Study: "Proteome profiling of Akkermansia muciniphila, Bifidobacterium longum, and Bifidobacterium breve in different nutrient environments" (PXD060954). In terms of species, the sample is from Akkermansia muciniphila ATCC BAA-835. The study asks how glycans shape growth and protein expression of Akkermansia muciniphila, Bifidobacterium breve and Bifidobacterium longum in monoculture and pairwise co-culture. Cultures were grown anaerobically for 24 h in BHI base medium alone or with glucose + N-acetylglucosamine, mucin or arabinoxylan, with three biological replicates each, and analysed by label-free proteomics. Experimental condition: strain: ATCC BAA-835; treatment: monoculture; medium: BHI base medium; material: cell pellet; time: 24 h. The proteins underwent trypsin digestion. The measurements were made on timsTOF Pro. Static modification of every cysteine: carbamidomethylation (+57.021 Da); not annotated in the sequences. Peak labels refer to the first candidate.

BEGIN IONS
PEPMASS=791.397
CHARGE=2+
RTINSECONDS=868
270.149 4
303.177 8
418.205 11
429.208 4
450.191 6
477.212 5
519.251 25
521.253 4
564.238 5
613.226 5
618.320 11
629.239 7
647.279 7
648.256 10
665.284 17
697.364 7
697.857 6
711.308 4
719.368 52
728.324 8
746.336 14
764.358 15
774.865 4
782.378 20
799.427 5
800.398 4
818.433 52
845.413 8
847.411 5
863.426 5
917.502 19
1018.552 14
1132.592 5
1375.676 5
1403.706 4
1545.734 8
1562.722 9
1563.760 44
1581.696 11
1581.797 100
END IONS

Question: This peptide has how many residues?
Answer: The peptide is 14 residues long.

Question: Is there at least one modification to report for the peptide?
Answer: None to report.

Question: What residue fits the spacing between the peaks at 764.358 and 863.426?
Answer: Between the peaks lies a gap of 99.068, matching valine (V), for which the residue mass is 99.068.

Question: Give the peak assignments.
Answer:
* 719.368 = y6
* 818.433 = y7
* 519.251 = y4
* 782.378 = parent-H2O^2+
* 917.502 = y8
* 665.284 = b6
* 764.358 = b7
* 746.336 = b7-H2O
* 1018.552 = y9
* 418.205 = y3
* 618.320 = y5
* 648.256 = b6-NH3
* 303.177 = y2
* 845.413 = b8-H2O
* 697.364 = y12^2+
* 647.279 = b6-H2O
* 450.191 = b4
* 1375.676 = y12-H2O
* 1132.592 = y10
* 863.426 = b8
* 564.238 = b5
* 477.212 = internal TFNN
* 429.208 = internal NNTV

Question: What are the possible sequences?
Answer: STFNNTVVTVTDQR
How sure: 99%
Competing matches: none found

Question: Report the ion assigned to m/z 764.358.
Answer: m/z: 764.358 | Ion: b7 | Description: the first 7 residues (STFNNTV), charge 1+

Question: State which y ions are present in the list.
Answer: y2, y3, y4, y5, y6, y7, y8, y9, y10 and y12.